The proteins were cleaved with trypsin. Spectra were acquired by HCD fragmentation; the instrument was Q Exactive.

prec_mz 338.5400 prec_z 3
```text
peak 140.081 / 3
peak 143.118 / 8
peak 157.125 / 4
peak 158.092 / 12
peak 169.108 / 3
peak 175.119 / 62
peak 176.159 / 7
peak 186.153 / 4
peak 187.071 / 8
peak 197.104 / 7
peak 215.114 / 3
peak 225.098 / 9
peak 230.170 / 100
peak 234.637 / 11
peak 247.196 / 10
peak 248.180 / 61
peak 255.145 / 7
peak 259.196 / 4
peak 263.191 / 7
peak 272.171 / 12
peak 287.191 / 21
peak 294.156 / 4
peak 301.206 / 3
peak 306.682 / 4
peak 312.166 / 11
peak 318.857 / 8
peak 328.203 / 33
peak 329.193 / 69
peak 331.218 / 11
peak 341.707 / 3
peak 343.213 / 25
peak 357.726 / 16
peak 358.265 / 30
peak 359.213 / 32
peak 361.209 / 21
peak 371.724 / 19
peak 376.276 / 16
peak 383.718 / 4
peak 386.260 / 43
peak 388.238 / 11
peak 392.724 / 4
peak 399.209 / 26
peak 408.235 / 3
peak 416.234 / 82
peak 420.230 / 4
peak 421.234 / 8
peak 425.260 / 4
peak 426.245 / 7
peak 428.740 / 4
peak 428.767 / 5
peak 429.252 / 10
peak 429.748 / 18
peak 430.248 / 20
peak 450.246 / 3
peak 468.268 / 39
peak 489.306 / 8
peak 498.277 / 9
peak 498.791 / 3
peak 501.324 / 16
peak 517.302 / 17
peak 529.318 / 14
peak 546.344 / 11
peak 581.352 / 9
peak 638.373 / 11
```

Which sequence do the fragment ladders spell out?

The precursor ion at m/z 338.5400 carries charge 3+, so its neutral mass is 1012.598 Da.

For the y series, read from the C-terminus and start from water plus a proton (19.018):
y1 175.119: +156.101 = R
y2 272.171: +97.052 = P
y3 329.193: +57.022 = G
Whole peptide (MH+) minus the last y ion: 684.41 = an unassigned stretch

Reading from the N-terminal end, the b series starts at a proton (1.007):
b1 359.213: +358.206 = E with the terminal +229.16
b2 416.234: +57.021 = G
b3 529.318: +113.084 = L/I

From b 529.318, y 329.193 and the neutral mass: 156.10 = R

Sequence matched: [+229.1629]-EGLRGPR (theoretical mass 1012.598 Da). Caveat: nothing in these steps tells L from I.

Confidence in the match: confident
Interpreted peaks:
158.092  y1-NH3
175.119  y1
230.170  cleaved tag
234.637  y4-NH3^2
255.145  y2-NH3
272.171  y2
312.166  y3-NH3
328.203  y6^2
329.193  y3
331.218  a1
343.213  b4^2
359.213  b1
371.724  b5^2
388.238  a2
416.234  b2
468.268  y4-NH3
501.324  a3
529.318  b3
581.352  y5-NH3
638.373  y6-NH3